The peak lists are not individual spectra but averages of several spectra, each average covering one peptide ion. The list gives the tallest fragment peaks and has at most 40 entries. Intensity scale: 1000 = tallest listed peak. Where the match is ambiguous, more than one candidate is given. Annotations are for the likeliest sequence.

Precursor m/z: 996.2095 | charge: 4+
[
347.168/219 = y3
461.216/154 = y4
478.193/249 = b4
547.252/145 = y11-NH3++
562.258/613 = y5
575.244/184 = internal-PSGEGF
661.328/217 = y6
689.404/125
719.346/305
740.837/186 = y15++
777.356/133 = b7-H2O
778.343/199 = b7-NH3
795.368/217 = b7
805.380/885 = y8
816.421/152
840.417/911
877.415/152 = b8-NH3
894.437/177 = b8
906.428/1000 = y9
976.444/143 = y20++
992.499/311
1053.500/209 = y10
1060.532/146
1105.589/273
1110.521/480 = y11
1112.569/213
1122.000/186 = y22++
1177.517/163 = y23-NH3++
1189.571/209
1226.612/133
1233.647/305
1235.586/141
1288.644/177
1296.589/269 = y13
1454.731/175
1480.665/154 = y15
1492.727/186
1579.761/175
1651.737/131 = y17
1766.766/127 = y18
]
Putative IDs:
1. NTDFFGLVDGLN[+0.9840]FAVQYQGKN[+0.9840]GNPSGEGFTSGVTNN[+0.9840]GR: 0.75
2. NTDFFGLVDGLN[+0.9840]FAVQYQGKNGN[+0.9840]PSGEGFTSGVTNN[+0.9840]GR: 0.10
Localization is not certain.
Organism: Escherichia coli

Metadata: Source species: Escherichia coli. Fragmentation method: HCD.